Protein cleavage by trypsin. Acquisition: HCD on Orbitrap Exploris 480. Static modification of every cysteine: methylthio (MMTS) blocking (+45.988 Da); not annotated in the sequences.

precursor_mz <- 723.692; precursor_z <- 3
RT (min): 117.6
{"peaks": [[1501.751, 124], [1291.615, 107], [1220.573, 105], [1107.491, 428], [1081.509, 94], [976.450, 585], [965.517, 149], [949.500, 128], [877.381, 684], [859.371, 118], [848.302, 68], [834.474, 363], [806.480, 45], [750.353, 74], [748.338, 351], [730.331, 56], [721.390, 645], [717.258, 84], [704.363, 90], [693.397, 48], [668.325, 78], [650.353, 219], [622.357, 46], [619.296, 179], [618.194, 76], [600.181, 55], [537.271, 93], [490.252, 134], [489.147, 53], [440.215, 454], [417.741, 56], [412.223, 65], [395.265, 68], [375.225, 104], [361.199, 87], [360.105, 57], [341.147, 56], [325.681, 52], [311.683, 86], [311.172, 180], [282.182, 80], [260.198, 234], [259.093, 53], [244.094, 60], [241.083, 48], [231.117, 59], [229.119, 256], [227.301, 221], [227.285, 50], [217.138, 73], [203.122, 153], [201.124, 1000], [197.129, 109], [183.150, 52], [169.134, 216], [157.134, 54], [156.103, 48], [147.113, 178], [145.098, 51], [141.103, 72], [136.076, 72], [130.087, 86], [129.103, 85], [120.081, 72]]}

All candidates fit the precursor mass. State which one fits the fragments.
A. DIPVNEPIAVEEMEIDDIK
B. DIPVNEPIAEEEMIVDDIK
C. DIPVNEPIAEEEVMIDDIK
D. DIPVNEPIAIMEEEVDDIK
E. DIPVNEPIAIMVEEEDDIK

E.

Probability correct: 99%
Fragment annotation: y1-H2O = 129.103 | y1-NH3 = 130.087 | y1 = 147.113 | internal PV-CO = 169.134 | internal PV = 197.129 | a2 = 201.124 | internal MV-CO = 203.122 | b2 = 229.119 | internal MV = 231.117 | internal EE-H2O = 241.083 | internal NE = 244.094 | internal EE = 259.093 | y2 = 260.198 | internal PIA = 282.182 | internal PVN = 311.172 | internal NEP = 341.147 | internal EDD = 360.105 | y3 = 375.225 | internal PIAI = 395.265 | internal PVNE = 440.215 | internal EEDD = 489.147 | y4 = 490.252 | internal PVNEP = 537.271 | y5 = 619.296 | internal PVNEPI = 650.353 | b6 = 668.325 | y6-H2O = 730.331 | y6 = 748.338 | y7-H2O = 859.371 | y7 = 877.381 | b9 = 949.500 | y8 = 976.450 | y9 = 1107.491 | y10 = 1220.573 | y11 = 1291.615 | y13 = 1501.751